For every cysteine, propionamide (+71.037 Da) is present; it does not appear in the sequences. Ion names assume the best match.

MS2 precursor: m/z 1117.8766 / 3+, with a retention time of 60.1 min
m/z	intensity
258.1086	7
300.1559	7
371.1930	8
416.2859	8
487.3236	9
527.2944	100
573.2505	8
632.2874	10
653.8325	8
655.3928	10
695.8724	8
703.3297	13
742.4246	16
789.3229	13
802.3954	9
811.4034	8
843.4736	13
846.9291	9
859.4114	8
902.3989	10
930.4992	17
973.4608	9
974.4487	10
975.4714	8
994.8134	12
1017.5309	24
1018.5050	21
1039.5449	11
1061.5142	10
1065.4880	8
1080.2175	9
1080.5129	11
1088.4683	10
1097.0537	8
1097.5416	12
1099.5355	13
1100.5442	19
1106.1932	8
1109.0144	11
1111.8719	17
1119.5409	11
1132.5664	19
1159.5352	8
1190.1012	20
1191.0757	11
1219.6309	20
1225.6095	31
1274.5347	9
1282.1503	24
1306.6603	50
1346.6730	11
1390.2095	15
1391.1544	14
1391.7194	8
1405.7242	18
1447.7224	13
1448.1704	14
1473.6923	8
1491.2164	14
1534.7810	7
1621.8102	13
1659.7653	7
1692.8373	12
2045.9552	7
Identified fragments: 258.1086 [internal GEA], 300.1559 [b3], 371.1930 [b4], 527.2944 [y5], 573.2505 [b6], 653.8325 [y13²⁺], 655.3928 [y6], 742.4246 [y7], 789.3229 [b8], 802.3954 [y16-H2O²⁺], 811.4034 [y16²⁺], 843.4736 [y8], 846.9291 [y17²⁺], 902.3989 [b9], 930.4992 [y9], 973.4608 [b10], 1017.5309 [y10], 1039.5449 [y21²⁺], 1088.4683 [b11], 1097.0537 [y22²⁺], 1109.0144 [b23-NH3²⁺], 1111.8719 [parent-H2O³⁺], 1132.5664 [y23²⁺], 1159.5352 [b24-NH3²⁺], 1190.1012 [y24²⁺], 1219.6309 [y12], 1225.6095 [y25²⁺], 1274.5347 [b13], 1282.1503 [y26²⁺], 1306.6603 [y13], 1346.6730 [y27²⁺], 1390.2095 [y28²⁺], 1405.7242 [y14], 1447.7224 [y29²⁺], 1473.6923 [b15], 1491.2164 [y30²⁺], 1534.7810 [y15], 1621.8102 [y16], 1659.7653 [b17], 1692.8373 [y17], 2045.9552 [b21]
ID: LGEASDSELADADKASVASEVSTTSSTSKPPTGR (prob. 0.99)
Monoisotopic mass: 3350.5961 Da
Intensity explained: 72%
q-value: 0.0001
Source protein: Centrosomal protein of 170 kDa (CEP170, Q5SW79)
Protein positions: 1108-1141
Taxon: Homo sapiens
Measured neutral mass: 3350.608 Da
Stretches of unproven order: L1-E3, K14-A15, S16-V17, P30-R34

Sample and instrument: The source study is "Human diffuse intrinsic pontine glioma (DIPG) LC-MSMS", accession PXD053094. Organism(s): Homo sapiens. Experimental condition: material: anti-Flag immunoprecipitate from whole-cell lysate; extract: Flag affinity pull-down, SDS-PAGE gel bands. The digesting enzyme was trypsin. Acquired on Q Exactive HF with HCD.